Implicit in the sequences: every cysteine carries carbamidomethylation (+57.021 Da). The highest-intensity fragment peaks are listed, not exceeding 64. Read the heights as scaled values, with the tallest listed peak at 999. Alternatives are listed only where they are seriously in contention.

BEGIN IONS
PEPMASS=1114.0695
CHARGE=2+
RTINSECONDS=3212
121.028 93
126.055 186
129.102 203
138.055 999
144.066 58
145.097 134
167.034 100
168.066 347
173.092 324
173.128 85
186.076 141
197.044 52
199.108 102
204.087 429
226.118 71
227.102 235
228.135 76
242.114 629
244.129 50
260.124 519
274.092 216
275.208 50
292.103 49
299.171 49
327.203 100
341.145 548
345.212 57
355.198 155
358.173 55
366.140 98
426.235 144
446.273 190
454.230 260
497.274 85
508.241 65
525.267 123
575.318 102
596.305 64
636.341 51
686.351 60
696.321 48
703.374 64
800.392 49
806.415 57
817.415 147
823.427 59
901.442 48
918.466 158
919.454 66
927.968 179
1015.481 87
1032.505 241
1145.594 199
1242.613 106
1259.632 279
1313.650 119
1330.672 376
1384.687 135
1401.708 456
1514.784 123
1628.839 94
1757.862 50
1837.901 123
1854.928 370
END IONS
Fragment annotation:
129.10 → y1-H2O
145.10 → a2
173.09 → b2
199.11 → int. PE-CO
227.10 → int. PE
228.14 → int. NL
242.11 → b3-H2O
260.12 → b3
275.21 → y2
299.17 → int. NLA
341.15 → int. PEN
355.20 → b4-H2O
446.27 → y4
454.23 → int. LPEN
525.27 → int. PENLA
575.32 → y5
596.31 → int. PENLAA
686.35 → y6-NH3
696.32 → b7-NH3
703.37 → y6
800.39 → y7-NH3
806.42 → y15-NH3++
817.42 → y7
901.44 → y8-NH3
918.47 → y8
919.45 → y17-NH3++
927.97 → y17++
1015.48 → y9-NH3
1032.51 → y9
1145.59 → y10
1242.61 → y11-NH3
1259.63 → y11
1313.65 → y12-NH3
1330.67 → y12
1384.69 → y13-NH3
1401.71 → y13
1514.78 → y14
1628.84 → y15
1757.86 → y16
1837.90 → y17-NH3
1854.93 → y17
Peptide: TASLPENLAANLNTNQEGNKK (firm)
Modified residues: none
Formula: C92H155N29O35
Calculated monoisotopic mass: 2226.1240 Da
Explained intensity: 67%
Backbone bonds with an ion: 17 of 20
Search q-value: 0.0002
Protein: Sporulation related repeat protein (TDE_1639, Q73M70)
Residues: 116-136
Species: Treponema denticola
Neutral mass: 2226.124 Da
Order not shown by the fragments: T1-A2, G18-N19

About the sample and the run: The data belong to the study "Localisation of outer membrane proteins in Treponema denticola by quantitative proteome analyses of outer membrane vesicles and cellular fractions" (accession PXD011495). Sample: Treponema denticola ATCC 35405. Sample details: strain: ATCC 35405. For digestion, trypsin was used. The data come from Q Exactive.